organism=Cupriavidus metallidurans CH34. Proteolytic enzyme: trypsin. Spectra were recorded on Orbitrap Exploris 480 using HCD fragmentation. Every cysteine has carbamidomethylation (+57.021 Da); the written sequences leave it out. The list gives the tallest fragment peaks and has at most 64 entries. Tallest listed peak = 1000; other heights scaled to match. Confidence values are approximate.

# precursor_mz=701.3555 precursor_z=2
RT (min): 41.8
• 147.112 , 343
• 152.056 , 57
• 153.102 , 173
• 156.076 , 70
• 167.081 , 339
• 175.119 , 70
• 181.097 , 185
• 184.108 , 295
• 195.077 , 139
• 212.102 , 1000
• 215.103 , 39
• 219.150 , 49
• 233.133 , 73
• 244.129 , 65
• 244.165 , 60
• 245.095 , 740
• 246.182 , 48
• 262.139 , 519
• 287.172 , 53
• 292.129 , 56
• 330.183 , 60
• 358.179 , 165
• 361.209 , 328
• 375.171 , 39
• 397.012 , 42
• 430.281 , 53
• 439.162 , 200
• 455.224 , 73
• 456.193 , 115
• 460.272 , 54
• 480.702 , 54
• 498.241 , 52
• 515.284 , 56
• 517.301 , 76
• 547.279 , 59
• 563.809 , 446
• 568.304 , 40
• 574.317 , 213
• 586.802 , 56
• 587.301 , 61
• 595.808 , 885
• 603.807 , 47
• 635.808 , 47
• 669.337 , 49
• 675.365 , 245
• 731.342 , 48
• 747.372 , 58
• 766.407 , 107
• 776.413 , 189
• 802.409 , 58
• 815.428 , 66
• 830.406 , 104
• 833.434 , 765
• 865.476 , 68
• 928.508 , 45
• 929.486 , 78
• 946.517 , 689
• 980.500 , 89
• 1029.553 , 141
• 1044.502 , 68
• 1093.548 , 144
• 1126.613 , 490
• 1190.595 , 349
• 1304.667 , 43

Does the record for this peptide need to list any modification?
Yes, this peptide carries oxidation on M4.

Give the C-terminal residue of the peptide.
Lysine, K.

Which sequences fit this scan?
PNPM[Oxidation]LGTTGGVVDK
Reliability: 0.99

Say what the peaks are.
y1 +K (147.112), y2 +D (262.139), y3 +V (361.209), y4 +V (460.272), y5 +G (517.301), y6 +G (574.317), y7 +T (675.365), y8 +T (776.413), y9 +G (833.434), y10 +L (946.517), y11 +M[Oxidation] (1093.548), y11++ (547.279), y12 +P (1190.595), y12++ (595.808), y13 +N (1304.667), b2 +PN (212.102), b4 +PM[Oxidation] (456.193), y2-H2O (244.129), y9-H2O (815.428), y10-H2O (928.508), y10-NH3 (929.486), y11-CH4SO (1029.553), y11-CH4SO++ (515.284), y12-CH4SO (1126.613), y12-CH4SO++ (563.809), y12-H2O++ (586.802), y12-NH3++ (587.301), b2-NH3 (195.077), b3-NH3 (292.129), b4-NH3 (439.162), a2 (184.108), internal-VD (215.103), internal-PM[Oxidation] (245.095), internal-PM[Oxidation]L (358.179)

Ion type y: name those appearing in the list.
y1, y2, y3, y4, y5, y6, y7, y8, y9, y10, y11, y12 and y13.

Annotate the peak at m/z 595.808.
The ion at m/z 595.808 is y12++, corresponding to the last 12 residues (PMLGTTGGVVDK), charge 2+.

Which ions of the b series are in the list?
b2 and b4.